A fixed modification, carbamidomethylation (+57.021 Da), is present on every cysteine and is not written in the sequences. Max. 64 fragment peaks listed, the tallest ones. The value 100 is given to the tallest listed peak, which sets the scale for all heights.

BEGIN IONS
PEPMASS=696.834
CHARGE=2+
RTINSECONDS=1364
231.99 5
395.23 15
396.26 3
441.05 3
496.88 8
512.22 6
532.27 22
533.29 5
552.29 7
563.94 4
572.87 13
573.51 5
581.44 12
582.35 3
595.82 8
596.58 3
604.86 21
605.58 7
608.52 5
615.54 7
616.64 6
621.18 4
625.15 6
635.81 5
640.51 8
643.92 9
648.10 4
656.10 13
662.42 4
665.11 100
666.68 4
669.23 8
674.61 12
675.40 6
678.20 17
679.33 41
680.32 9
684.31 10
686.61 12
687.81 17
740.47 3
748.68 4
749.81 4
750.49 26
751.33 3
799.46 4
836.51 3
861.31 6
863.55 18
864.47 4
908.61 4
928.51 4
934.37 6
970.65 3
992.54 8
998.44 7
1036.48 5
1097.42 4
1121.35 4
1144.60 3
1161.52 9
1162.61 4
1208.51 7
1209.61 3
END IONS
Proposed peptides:
  LASEELAM[+15.9949]HYGR (confidence 0.99)
Elemental formula: C59H93N17O20S; Intensity explained: 44%; Bonds covered: 9 of 11; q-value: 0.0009; Measured neutral mass: 1391.653 Da
Fragment ions:
395.23: y3+
396.26: y3+ 13C
496.88: y8++
512.22: b5-H2O+
532.27: y4+
533.29: y4+ 13C
581.44: b10++
604.86: y10++
640.51: y11++
679.33: y5+
680.32: y5+ 13C
687.81: prec-H2O++
750.49: y6+
751.33: y6+ 13C
861.31: b8+
863.55: y7+
864.47: y7+ 13C
992.54: y8+
998.44: b9+
1161.52: b10+
1162.61: b10+ 13C
1208.51: y10+
1209.61: y10+ 13C

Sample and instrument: Cells harvested by centrifugation; 100 µg total protein digested per sample; peptides separated into eight fractions, each analysed by LC-MS/MS on LTQ Orbitrap Elite. Conditions of this sample: organism: Thraustochytrium sp; strain: ATCC 26185; material: cells; treatment: NaCl 0 g/L. Digestion protease: trypsin. MS2 fragmentation method: CID. Expect fragment mass errors of up to 0.5 m/z.